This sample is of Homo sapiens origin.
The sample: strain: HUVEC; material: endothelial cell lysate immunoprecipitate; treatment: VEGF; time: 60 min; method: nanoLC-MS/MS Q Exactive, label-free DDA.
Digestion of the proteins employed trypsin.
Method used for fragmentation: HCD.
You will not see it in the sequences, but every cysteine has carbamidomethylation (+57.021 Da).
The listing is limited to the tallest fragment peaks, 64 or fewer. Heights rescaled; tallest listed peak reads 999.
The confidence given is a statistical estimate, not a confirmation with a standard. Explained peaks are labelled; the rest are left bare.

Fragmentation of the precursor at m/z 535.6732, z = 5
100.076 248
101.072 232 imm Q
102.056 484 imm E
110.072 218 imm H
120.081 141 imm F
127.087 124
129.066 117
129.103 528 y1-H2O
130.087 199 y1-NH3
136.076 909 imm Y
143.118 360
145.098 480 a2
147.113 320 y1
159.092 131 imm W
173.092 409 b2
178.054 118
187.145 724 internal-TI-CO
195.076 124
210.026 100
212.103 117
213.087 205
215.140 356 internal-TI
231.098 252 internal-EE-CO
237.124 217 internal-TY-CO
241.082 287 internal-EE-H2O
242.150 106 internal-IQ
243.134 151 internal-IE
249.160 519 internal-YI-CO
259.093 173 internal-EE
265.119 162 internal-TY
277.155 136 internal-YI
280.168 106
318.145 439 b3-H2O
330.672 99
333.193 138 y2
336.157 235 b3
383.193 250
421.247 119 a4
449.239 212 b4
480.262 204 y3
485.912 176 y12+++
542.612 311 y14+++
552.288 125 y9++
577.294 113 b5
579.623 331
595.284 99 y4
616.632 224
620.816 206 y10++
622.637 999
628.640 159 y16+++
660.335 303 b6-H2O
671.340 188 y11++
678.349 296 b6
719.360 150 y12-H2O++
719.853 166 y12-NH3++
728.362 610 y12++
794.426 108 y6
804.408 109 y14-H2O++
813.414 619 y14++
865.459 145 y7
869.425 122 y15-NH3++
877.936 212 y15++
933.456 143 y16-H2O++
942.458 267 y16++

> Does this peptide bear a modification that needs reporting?
No, there is none to report.

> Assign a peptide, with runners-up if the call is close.
ATYIQTIEEGINTHTHAAKDFWK (very strong)

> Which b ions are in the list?
b2, b3, b4, b5 and b6.

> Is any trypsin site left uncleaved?
1: after K19.

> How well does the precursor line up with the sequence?
Calculation gives m/z 535.6710, hence an error of +4.1 ppm.

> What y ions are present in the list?
y1, y2, y3, y4, y6, y7, y9, y10, y11, y12, y14, y15 and y16.